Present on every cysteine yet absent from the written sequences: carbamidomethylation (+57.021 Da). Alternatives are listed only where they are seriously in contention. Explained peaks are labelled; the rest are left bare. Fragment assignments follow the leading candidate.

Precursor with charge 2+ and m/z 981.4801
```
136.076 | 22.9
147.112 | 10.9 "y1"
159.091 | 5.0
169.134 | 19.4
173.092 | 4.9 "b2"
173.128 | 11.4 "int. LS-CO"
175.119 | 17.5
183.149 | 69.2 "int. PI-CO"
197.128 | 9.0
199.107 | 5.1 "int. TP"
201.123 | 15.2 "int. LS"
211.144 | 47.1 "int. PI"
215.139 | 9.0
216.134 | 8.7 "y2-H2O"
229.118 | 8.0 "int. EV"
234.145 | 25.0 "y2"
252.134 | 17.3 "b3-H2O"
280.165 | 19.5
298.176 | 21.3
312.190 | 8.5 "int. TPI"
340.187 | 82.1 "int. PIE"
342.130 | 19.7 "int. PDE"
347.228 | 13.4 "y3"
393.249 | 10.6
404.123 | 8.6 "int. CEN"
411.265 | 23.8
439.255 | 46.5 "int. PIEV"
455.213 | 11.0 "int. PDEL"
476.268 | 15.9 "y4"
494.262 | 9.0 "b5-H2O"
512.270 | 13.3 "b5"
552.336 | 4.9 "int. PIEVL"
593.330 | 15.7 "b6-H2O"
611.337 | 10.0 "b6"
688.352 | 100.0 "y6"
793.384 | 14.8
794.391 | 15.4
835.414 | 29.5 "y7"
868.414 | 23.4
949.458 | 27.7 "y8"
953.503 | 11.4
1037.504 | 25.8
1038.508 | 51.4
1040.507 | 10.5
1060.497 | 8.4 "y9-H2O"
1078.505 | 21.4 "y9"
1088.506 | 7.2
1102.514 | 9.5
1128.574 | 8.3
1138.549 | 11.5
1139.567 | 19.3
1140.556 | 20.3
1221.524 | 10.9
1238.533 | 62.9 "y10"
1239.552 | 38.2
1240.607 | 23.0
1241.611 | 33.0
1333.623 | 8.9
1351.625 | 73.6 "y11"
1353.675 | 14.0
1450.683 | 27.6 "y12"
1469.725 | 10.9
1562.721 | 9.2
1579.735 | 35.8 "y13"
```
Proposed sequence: ATPIEVLCENFPDELSK (0.99)
Calculated monoisotopic mass: 1960.9452 Da
Share of listed intensity explained: 62%
Protein: non-specific serine/threonine protein kinase (DPMN_114453, A0A9D4KJD4)
Location: 271-287
Observed mass: 1960.946 Da

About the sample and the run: Organism: Dreissena polymorpha. Peptides were produced with trypsin as the protease. MS used: Q Exactive.